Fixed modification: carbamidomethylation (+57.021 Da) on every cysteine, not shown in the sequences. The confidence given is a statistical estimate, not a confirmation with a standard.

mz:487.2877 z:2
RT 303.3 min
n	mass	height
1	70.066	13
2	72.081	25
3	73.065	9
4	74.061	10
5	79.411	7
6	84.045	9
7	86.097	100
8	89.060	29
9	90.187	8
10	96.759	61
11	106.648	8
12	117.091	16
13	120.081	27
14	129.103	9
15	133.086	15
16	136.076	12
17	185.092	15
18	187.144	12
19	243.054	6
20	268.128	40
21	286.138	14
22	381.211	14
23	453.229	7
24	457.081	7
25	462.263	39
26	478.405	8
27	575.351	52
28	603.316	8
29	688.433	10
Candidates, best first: {"(ac)-AATLLSSLR": "near certain, 99%"}
Modifications: acetylation on the N-terminus
Protein: Uridine 5'-monophosphate synthase (TRIADDRAFT_51535, B3RJP1)
Measured neutral mass: 972.561 Da
Peak annotations:
| m/z | ion |
|---|---|
| 74.061 | imm T |
| 86.097 | imm L/I |
| 185.092 | b2 |
| 268.128 | b3-H2O |
| 286.138 | b3 |
| 381.211 | b4-H2O |
| 462.263 | y4 |
| 575.351 | y5 |
| 688.433 | y6 |

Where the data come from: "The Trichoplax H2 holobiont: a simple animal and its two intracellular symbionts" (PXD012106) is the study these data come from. Source organism: Trichoplax sp. H2. The sample: material: whole animals. The digestion used trypsin. Tandem mass spectra were obtained on Q Exactive by means of HCD fragmentation.